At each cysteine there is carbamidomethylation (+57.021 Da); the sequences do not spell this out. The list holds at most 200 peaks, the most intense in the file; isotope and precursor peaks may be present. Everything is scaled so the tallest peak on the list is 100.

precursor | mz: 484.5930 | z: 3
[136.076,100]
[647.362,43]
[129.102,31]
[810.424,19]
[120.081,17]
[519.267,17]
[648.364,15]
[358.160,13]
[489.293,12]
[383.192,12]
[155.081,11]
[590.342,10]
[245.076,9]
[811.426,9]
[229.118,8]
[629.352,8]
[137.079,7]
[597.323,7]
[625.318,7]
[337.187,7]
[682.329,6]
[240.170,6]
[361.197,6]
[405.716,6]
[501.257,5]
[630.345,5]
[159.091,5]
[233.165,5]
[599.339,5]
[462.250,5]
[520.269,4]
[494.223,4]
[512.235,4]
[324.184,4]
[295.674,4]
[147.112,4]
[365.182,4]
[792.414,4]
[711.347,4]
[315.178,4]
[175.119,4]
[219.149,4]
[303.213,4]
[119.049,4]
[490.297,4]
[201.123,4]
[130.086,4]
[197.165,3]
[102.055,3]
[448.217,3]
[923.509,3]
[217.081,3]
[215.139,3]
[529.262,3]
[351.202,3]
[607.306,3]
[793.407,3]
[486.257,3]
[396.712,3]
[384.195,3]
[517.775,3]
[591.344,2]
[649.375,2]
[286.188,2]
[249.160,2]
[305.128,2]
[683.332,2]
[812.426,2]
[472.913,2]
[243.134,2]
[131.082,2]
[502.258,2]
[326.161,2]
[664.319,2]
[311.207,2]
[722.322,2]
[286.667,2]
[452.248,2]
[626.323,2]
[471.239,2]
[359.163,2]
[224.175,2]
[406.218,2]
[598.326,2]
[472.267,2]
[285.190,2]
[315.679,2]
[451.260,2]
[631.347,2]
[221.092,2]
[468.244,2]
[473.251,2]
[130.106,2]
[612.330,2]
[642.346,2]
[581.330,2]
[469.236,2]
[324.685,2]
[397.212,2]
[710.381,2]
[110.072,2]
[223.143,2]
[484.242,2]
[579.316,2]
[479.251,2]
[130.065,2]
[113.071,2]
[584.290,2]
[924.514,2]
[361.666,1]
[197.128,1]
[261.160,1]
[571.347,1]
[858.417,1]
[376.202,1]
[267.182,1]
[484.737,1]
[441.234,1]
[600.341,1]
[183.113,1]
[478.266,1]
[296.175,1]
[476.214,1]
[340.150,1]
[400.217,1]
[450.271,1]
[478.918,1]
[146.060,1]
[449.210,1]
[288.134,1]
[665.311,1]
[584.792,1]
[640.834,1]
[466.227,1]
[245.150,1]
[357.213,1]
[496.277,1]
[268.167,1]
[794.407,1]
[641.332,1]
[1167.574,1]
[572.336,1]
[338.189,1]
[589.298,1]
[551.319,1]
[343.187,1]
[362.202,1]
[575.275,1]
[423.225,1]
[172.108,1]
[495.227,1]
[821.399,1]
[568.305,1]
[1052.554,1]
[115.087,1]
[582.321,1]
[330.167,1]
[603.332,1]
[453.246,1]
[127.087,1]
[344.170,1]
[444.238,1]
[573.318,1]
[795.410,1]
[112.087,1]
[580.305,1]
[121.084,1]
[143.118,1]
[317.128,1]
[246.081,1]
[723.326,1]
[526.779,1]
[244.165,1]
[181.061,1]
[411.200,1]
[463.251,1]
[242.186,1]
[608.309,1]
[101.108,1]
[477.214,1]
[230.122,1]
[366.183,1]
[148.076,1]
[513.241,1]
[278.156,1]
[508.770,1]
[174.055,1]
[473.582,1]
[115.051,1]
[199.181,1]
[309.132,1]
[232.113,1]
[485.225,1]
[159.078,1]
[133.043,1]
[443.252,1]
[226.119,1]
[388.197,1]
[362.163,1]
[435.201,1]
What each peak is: 147.11 [y(1) +K], 303.21 [y(2) +R], 489.29 [y(3) +W], 245.15 [y(3)++], 590.34 [y(4) +T], 295.67 [y(4)++], 647.36 [y(5) +G], 324.18 [y(5)++], 810.42 [y(6) +Y], 405.72 [y(6)++], 923.51 [y(7) +L], 1052.55 [y(8) +E], 526.78 [y(8)++], 1167.57 [y(9) +D], 584.29 [y(9)++], 640.83 [y(10)++ +L], 172.11 [b(1) +(carb)-K], 285.19 [b(2) +L], 400.22 [b(3) +D], 529.26 [b(4) +E], 642.35 [b(5) +L], 129.10 [y(1)-H2O], 130.09 [y(1)-NH3], 286.19 [y(2)-NH3], 472.27 [y(3)-NH3], 573.32 [y(4)-NH3], 286.67 [y(4)-H2O++], 629.35 [y(5)-H2O], 315.18 [y(5)-H2O++], 792.41 [y(6)-H2O], 396.71 [y(6)-H2O++], 517.78 [y(8)-H2O++], 267.18 [b(2)-H2O], 268.17 [b(2)-NH3], 383.19 [b(3)-NH3], 512.24 [b(4)-NH3], 625.32 [b(5)-NH3], 478.92 [precursor-NH3+++], 201.12 [int(LD-CO)], 215.14 [int(EL-CO)], 217.08 [int(DE-CO)], 221.09 [int(YG)], 229.12 [int(LD)], 243.13 [int(EL)], 245.08 [int(DE)], 288.13 [int(TW)], 340.15 [int(LDE-H2O)], 343.19 [int(WR)], 358.16 [int(LDE)], 444.24 [int(TWR)], 501.26 [int(GTWR)], 101.11 [immonium K], 102.06 [immonium E], 112.09 [immonium R-NH3], 136.08 [immonium Y], 159.09 [immonium W], 130.11 [y(1)-H2O isotope], 137.08 [immonium Y isotope], 230.12 [int(LD) isotope], 246.08 [int(DE) isotope], 296.18 [y(4)++ isotope], 315.68 [y(5)-H2O++ isotope], 324.69 [y(5)++ isotope], 359.16 [int(LDE) isotope], 384.20 [b(3)-NH3 isotope], 397.21 [y(6)-H2O++ isotope], 406.22 [y(6)++ isotope], 479.25 [precursor-NH3+++ isotope], 490.30 [y(3) isotope], 502.26 [int(GTWR) isotope], 513.24 [b(4)-NH3 isotope], 584.79 [y(9)++ isotope], 591.34 [y(4) isotope], 626.32 [b(5)-NH3 isotope], 641.33 [y(10)++ isotope], 648.36 [y(5) isotope], 811.43 [y(6) isotope], 812.43 [y(6) 2nd isotope], 924.51 [y(7) isotope]
Candidates, best first:
1) (carb)-KLDELYGTWRK, 99%
Modified residues: carbamylation on the N-terminus | Precursor error: +0.2 ppm | Bond coverage: 10 of 10 | Protein match: Large ribosomal subunit protein uL4 (RPL4, P36578) | Position in protein: 259-269 | Taxon: Homo sapiens | Precursor neutral mass: 1450.757 Da

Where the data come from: The material is from Homo sapiens. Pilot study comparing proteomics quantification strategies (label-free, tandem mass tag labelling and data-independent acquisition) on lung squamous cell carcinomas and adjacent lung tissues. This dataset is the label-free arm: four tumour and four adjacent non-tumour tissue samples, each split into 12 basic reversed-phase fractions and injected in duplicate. Sample conditions: material: lung tissue; clinical group: lung squamous cell carcinoma tumor; method: label-free LC-MS/MS, Q Exactive, basic reversed-phase fractionation; fraction: bRPLC fraction 01. enzyme=trypsin. Fragmentation technique: HCD.